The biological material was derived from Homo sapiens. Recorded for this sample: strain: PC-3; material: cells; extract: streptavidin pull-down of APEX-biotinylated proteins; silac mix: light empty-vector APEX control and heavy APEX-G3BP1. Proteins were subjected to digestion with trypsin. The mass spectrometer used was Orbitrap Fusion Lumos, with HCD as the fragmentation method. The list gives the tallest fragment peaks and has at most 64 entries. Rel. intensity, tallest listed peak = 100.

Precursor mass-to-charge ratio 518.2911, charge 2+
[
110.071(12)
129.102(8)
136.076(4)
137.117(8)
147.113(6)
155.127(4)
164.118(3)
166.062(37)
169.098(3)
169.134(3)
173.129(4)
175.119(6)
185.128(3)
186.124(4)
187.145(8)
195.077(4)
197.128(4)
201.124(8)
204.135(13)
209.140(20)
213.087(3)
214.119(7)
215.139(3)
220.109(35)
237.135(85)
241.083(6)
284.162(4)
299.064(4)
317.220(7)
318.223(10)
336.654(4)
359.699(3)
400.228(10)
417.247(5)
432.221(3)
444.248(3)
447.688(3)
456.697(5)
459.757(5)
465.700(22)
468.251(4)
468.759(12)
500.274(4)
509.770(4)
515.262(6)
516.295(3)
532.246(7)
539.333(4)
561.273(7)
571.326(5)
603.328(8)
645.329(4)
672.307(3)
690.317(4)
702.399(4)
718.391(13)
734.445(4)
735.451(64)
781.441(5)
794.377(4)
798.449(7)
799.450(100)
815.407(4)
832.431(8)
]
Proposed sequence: VHPVSTM[Oxidation]IK[Label:13C(6)15N(2)], probability 0.99
Elemental formula: C39[13C]6H78N10[15N]2O13S; Mass error: +0.2 ppm; Cleavages seen: 6 of 8; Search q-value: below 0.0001; Protein match: L-lactate dehydrogenase A chain (LDHA, P00338); Location: 270-278; Precursor neutral mass: 1034.568 Da; Stretches of unproven order: T6-I8
Ion assignments:
y7: 799.45
b2: 237.14
y7-CH4SO: 735.45
a2: 209.14
imm H: 110.07
y8++: 468.76
y7++: 400.23
y1-H2O: 137.12
y5: 603.33
PVSTM[Oxidation] internal: 532.25
y7-H2O: 781.44
y8-H2O++: 459.76
PVSTM[Oxidation]I internal: 645.33
y5-CH4SO: 539.33
PV internal: 197.13
y6: 702.40
y1: 155.13
PVS internal: 284.16
y4: 516.30
PV-CO internal: 169.13